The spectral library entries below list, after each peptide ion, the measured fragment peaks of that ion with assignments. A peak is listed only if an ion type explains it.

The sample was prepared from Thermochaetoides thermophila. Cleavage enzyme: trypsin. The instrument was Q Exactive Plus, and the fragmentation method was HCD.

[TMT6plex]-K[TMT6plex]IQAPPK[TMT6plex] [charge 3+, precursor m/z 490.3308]
#1 230.169 0.34 [cleaved tag]
#2 285.693 0.24 [y3(2+)]
#3 294.217 0.19 [b1(2+)]
#4 350.758 0.20 [b2(2+)]
#5 376.275 0.44 [y1]
#6 414.788 1.00 [b3(2+)]
#7 450.306 0.65 [b4(2+)]
#8 473.327 0.59 [y2]
#9 484.656 0.16 [precursor-NH3(3+)]
#10 498.832 0.12 [b5(2+)]
#11 570.380 0.94 [y3]
#12 587.426 0.13 [b1]
#13 641.417 0.32 [y4]
#14 700.510 0.07 [b2]
#15 769.477 0.11 [y5]
#16 828.570 0.22 [b3]
#17 871.612 0.11 [a4]
#18 882.561 0.10 [y6]
#19 899.606 0.31 [b4]
Probability correct: 0.99

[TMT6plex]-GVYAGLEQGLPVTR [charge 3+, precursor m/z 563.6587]
#1 230.170 0.22 [cleaved tag]
#2 236.647 0.15 [y4(2+)]
#3 386.259 0.12 [b2]
#4 455.261 0.12 [y4-NH3]
#5 472.287 0.90 [y4]
#6 549.326 0.79 [b3]
#7 620.360 0.24 [b4]
#8 642.393 0.53 [y6]
#9 677.382 1.00 [b5]
#10 770.452 0.25 [y7]
#11 790.466 0.30 [b6]
#12 919.510 0.14 [b7]
Probability correct: 0.90

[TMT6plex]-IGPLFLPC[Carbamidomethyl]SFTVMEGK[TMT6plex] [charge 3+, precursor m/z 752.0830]
#1 120.080 0.12 [immonium F]
#2 230.095 0.06 [int. PC[Carbamidomethyl]-CO]
#3 230.169 0.12 [cleaved tag]
#4 258.090 0.14 [int. PC[Carbamidomethyl]]
#5 327.111 0.06 [int. PC[Carbamidomethyl]S-H2O]
#6 343.253 0.05 [b1]
#7 345.121 0.07 [int. PC[Carbamidomethyl]S]
#8 376.274 0.14 [y1]
#9 400.275 0.04 [b2]
#10 433.296 0.40 [y2]
#11 544.328 0.04 [y3-H2O]
#12 562.338 0.33 [y3]
#13 610.411 0.18 [b4]
#14 693.379 0.57 [y4]
#15 729.484 0.12 [a5]
#16 757.479 0.62 [b5]
#17 792.447 0.19 [y5]
#18 842.569 0.12 [a6]
#19 870.563 1.00 [b6]
#20 893.494 0.15 [y6]
#21 1040.562 0.05 [y7]
#22 1127.625 0.07 [precursor(2+)]
#23 1214.677 0.04 [b9]
#24 1384.674 0.05 [y10]
Probability correct: 0.99